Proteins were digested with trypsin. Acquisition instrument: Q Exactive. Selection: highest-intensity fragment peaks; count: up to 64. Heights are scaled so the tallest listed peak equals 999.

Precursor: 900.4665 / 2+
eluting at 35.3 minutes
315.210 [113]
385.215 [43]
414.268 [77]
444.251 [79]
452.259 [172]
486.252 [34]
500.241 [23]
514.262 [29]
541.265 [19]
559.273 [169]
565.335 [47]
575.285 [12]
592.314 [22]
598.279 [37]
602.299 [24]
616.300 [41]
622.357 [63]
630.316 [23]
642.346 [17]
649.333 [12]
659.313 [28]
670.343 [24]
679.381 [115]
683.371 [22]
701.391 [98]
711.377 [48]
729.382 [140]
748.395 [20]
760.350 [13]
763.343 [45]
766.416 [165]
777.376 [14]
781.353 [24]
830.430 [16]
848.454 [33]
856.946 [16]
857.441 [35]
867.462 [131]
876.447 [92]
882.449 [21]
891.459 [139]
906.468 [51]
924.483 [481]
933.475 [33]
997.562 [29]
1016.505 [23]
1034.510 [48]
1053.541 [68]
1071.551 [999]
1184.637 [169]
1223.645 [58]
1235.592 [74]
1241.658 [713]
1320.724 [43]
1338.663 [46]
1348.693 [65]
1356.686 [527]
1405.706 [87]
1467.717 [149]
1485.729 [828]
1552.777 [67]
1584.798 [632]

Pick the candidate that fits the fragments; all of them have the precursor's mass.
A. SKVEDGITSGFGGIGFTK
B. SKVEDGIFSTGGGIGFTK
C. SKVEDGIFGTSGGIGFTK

Final answer: C, SKVEDGIFGTSGGIGFTK.

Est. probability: 99%
Ions assigned:
| m/z | ion |
|---|---|
| 452.259 | y4 |
| 565.335 | y5 |
| 622.357 | y6 |
| 679.381 | y7 |
| 766.416 | y8 |
| 867.462 | y9 |
| 924.483 | y10 |
| 1071.551 | y11 |
| 1184.637 | y12 |
| 1241.658 | y13 |
| 1356.686 | y14 |
| 1485.729 | y15 |
| 1584.798 | y16 |
| 856.946 | y17++ |
| 444.251 | b4 |
| 559.273 | b5 |
| 616.300 | b6 |
| 729.382 | b7 |
| 876.447 | b8 |
| 933.475 | b9 |
| 1034.510 | b10 |
| 1235.592 | b13 |
| 1348.693 | b14 |
| 1405.706 | b15 |
| 1552.777 | b16 |
| 748.395 | y8-H2O |
| 906.468 | y10-H2O |
| 1053.541 | y11-H2O |
| 1223.645 | y13-H2O |
| 1338.663 | y14-H2O |
| 670.343 | y14-NH3++ |
| 1467.717 | y15-H2O |
| 541.265 | b5-H2O |
| 598.279 | b6-H2O |
| 711.377 | b7-H2O |
| 1016.505 | b10-H2O |
| 701.391 | a7 |
| 848.454 | a8 |
| 891.459 | p-H2O++ |